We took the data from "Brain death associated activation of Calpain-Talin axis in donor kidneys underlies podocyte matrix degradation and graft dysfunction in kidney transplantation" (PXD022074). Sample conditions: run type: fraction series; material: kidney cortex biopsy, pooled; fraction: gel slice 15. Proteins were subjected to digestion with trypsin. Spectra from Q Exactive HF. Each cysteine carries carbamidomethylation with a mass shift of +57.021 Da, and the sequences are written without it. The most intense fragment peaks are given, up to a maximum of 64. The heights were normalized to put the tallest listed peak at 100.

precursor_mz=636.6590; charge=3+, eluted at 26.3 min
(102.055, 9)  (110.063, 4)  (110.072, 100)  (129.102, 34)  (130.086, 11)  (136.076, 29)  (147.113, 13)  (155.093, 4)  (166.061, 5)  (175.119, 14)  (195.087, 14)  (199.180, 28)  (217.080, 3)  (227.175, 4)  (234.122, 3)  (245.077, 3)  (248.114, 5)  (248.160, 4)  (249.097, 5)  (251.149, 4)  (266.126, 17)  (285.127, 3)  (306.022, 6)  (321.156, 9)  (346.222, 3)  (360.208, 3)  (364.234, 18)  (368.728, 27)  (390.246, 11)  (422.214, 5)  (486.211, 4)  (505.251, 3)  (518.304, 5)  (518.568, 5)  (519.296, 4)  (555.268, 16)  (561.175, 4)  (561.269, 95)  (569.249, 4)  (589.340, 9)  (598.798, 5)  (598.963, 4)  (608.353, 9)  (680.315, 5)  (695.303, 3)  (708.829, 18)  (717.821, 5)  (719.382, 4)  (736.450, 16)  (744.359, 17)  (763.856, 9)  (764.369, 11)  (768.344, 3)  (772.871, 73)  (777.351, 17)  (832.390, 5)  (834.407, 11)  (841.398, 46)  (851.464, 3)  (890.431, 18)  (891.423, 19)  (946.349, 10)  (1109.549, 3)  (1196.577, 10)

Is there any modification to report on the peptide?
Negative.

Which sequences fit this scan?
1. IIHGAGYSEEDKRGFTK [confident, 99%]

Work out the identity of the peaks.
147.113	y1 +K
248.160	y2 +T
608.353	y5 +RGF
736.450	y6 +K
368.728	y6^2+
851.464	y7 +D
1109.549	y9 +EE
1196.577	y10 +S
598.798	y10^2+
744.359	y13^2+ +AGY
772.871	y14^2+ +G
841.398	y15^2+ +H
561.269	y15^3+
598.963	y16^3+ +I
227.175	b2 +II
364.234	b3 +H
129.102	y1-H2O
130.086	y1-NH3
360.208	y6-NH3^2+
763.856	y14-H2O^2+
832.390	y15-H2O^2+
346.222	b3-H2O
199.180	a2
195.087	int. HG
217.080	int. SE
245.077	int. ED
251.149	int. IH
102.055	immonium E
110.072	immonium H
136.076	immonium Y
Another precursor seems to contribute: HQGVM(+15.99)VGM(+15.99)GQKDSYVGDEAQSKR/4 at m/z 635.55, with y1 175.119, b2 266.126, y3 390.246, b4 422.214, y4 518.304, b5 569.249, y5 589.340, y8 890.431